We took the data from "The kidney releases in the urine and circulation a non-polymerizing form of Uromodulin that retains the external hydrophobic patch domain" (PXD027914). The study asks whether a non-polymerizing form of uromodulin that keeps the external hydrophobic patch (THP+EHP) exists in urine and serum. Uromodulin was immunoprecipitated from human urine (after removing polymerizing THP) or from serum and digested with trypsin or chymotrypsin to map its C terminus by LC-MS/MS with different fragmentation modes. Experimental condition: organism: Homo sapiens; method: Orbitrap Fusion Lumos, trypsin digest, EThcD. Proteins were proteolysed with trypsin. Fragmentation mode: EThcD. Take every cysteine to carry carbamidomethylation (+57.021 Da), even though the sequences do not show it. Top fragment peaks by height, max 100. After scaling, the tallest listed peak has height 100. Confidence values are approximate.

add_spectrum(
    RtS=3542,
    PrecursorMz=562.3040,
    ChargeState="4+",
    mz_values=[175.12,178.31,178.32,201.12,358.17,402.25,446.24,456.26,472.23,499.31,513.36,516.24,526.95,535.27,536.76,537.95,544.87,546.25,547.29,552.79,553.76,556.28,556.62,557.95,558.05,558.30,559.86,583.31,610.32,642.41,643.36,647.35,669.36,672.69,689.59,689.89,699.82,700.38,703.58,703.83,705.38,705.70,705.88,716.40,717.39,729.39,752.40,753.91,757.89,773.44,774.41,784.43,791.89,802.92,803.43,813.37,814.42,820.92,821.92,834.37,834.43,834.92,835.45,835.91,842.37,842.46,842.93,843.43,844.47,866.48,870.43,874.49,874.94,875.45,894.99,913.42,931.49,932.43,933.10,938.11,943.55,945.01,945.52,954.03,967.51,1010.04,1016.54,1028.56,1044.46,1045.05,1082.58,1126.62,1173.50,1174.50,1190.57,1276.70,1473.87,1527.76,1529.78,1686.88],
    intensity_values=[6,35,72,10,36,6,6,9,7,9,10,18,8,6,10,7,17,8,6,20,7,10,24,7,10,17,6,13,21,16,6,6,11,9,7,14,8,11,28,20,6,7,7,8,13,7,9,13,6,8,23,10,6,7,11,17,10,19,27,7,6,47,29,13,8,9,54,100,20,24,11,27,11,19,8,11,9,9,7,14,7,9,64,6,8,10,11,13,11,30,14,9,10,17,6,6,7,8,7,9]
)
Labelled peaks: 175.12 -> y1 +R | 402.25 -> y4 +AVG | 716.40 -> y8 | 874.49 -> y17^2 | 499.31 -> z5 | 643.36 -> z7 +SG | 700.38 -> z8 +G | 814.42 -> z9 +N | 1028.56 -> z11 +TL | 583.31 -> z12^2 +H | 753.91 -> z15^2 +ELV | 866.48 -> z17^2 +KP | 894.99 -> z18^2 +G | 945.52 -> z19^2 +T | 1010.04 -> z20^2 +E | 358.17 -> c3 +NPE | 516.24 -> c5 +TG | 870.43 -> c8 +KPE | 1082.58 -> c10 +LV | 610.32 -> c11^2 +H | 717.39 -> c13^2 +TL | 774.41 -> c14^2 +N | 802.92 -> c15^2 +G | 874.94 -> c17^2 +SG | 931.49 -> c18^2 +L | 1016.54 -> c20^2 +AV | 1045.05 -> c21^2 +G | 945.01 -> y19-NH3^2 | 558.05 -> prec-NH3^4 | 558.30 -> prec-NH3^4 isotope | 803.43 -> c15^2 isotope | 875.45 -> c17^2 isotope
Rank 1: NPETGKPELVHTLNGSGLAVGR (firm)
Mods: none; Molecular formula: C96H160N30O32; Calculated monoisotopic mass: 2245.1815 Da; Precursor error: +2.4 ppm; Share of listed intensity explained: 34%; Measured neutral mass: 2245.187 Da; Order not shown by the fragments: N1-P2, K6-P7, L9-V10, T12-L13, S16-G17, A19-V20